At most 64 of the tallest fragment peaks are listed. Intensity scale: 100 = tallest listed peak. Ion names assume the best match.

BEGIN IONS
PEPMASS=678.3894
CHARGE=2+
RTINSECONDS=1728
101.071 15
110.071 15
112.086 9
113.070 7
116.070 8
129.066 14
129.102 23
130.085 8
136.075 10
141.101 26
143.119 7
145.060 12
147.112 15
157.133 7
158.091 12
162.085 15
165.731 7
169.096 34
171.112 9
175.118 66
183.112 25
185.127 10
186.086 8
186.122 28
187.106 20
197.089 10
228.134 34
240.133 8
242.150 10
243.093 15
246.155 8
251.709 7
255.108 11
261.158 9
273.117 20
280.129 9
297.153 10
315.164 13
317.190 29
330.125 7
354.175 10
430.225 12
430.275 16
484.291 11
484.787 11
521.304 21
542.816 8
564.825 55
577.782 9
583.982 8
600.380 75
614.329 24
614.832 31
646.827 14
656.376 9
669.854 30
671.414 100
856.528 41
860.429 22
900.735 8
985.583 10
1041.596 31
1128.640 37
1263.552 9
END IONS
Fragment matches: y7 671.414, y6 600.380, y1 175.118, y11²⁺ 564.825, y8 856.528, y11 1128.640, b3 228.134, internal VS-H2O 169.096, y10 1041.596, y3 317.190, y10²⁺ 521.304, internal SGQ 273.117, internal VS 187.106, y4 430.275, a2 101.071, b2 129.066, b4 315.164, internal SG 145.060, y1-NH3 158.091, y9-NH3²⁺ 484.291, internal SGQ-H2O 255.108, internal IA 185.127, internal AGL 242.150, b4-H2O 297.153, b5-H2O 354.175, imm(R-NH3) 112.086, internal AV 171.112, internal GQ 186.086, y2 246.155, internal IA-CO 157.133, internal AV-CO 143.119
Putative IDs: {"GAVSGQK(cam)AGLIAAR": "90%"}
Molecular formula: C57H102N20O18 | Precursor mass error: -2.8 ppm | Bond coverage: 10 of 13 | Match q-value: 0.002 | Source protein: Ribosomal 60S subunit protein L2B (DASC09_063810, A0AAV5QVW7) | Precursor neutral mass: 1354.764 Da | Stretches of unproven order: G1-A2, G5-Q6, G9-L10

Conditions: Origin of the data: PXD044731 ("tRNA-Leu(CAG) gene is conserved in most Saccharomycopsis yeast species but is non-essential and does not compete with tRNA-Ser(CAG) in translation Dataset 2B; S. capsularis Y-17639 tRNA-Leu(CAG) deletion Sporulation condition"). Sample origin: Saccharomycopsis capsularis. The sample was digested using trypsin. Note that the data were acquired on Q Exactive with HCD fragmentation.